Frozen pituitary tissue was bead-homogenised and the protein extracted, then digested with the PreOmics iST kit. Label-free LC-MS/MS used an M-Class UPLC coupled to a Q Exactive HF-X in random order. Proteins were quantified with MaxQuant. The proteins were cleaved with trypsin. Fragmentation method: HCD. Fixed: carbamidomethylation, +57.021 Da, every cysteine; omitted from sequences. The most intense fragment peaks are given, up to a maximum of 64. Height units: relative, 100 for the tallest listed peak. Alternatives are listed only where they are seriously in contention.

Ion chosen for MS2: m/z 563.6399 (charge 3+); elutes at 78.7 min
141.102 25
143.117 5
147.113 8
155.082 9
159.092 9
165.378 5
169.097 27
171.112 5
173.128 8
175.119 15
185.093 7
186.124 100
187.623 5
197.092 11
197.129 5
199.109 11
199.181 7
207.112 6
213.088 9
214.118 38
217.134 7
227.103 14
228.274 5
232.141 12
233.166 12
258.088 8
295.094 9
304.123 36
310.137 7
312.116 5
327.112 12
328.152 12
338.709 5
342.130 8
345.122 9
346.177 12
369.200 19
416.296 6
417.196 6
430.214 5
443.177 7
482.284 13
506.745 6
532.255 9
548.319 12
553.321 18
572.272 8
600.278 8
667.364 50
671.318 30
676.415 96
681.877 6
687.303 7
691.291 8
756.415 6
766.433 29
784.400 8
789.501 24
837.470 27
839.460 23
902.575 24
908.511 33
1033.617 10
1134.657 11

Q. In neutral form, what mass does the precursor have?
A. Applying (m/z − 1.00728) × 3 yields 1687.898 Da.

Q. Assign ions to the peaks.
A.
  186.124 a2
  676.415 y5
  214.118 b2
  789.501 y6
  902.575 y7
  346.177 TML internal
  197.092 b2-NH3
  1134.657 y9
  1033.617 y8
  147.113 y1
  342.130 DPE internal
  572.272 PETML internal
  443.177 DPET internal
  416.296 y3
  338.709 y5++
  312.116 b3-NH3

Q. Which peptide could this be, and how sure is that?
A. {"NVDPETMLLPYLRK": "very strong"}
Probable second peptide in the scan: CPSIAAAIAAVNALHGR (3+, m/z 564.64): y1 175.119, y2 232.141, b2 258.088, b3 345.122, y3 369.200, y4 482.284, y5 553.321, b6 600.278, y6 667.364, b7 671.318, y7 766.433, b8 784.400, y8 837.470